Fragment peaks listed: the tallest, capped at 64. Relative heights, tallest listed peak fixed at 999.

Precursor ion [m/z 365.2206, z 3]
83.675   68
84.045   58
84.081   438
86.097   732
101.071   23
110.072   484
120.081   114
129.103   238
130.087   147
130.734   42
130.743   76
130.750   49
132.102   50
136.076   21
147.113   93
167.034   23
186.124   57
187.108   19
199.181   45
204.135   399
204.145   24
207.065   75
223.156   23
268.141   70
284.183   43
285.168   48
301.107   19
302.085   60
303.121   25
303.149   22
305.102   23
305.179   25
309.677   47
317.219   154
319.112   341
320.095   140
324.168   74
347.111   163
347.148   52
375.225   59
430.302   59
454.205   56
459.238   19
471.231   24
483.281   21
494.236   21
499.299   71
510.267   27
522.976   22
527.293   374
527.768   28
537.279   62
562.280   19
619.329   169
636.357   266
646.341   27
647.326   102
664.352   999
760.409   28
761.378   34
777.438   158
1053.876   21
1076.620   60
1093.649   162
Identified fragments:
147.113: y1 +K
204.135: y2 +G
317.219: y3 +I
430.302: y4 +L
284.183: y5^2 +H
285.168: b2 +QR
527.293: b4 +IE
664.352: b5 +H
777.438: b6 +L
129.103: y1-H2O
130.087: y1-NH3
186.124: y2-H2O
187.108: y2-NH3
268.141: b2-NH3
510.267: b4-NH3
646.341: b5-H2O
647.326: b5-NH3
324.168: b5-NH3^2
760.409: b6-NH3
101.071: a1
499.299: a4
636.357: a5
1093.649: prec
84.045: imm. E-H2O
84.081: imm. K-NH3
86.097: imm. L/I
110.072: imm. H
Interpretation: QRIEHLIGK
Reliability: high, 99%
Modifications: none; Elemental formula: C48H84N16O13; Theoretical neutral mass: 1092.6404 Da; Precursor mass error: -0.4 ppm; Intensity explained: 71%; Bond coverage: 6 of 8; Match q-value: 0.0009; Source protein: Probable ATP-dependent RNA helicase DDX47 (DDX47, Q9H0S4); Position in protein: 376-384; Residues the ladder does not order: Q1-R2, I3-E4

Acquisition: Source organism: Homo sapiens. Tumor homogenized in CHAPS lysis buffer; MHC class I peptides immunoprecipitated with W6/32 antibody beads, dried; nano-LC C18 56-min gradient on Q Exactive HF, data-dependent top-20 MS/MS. The sample: material: ovarian tumor tissue; clinical group: high-grade serous ovarian carcinoma; extract: MHC class I immunoprecipitated peptides (W6/32). The experiment did not involve protease digestion of the sample. Instrument | Q Exactive HF.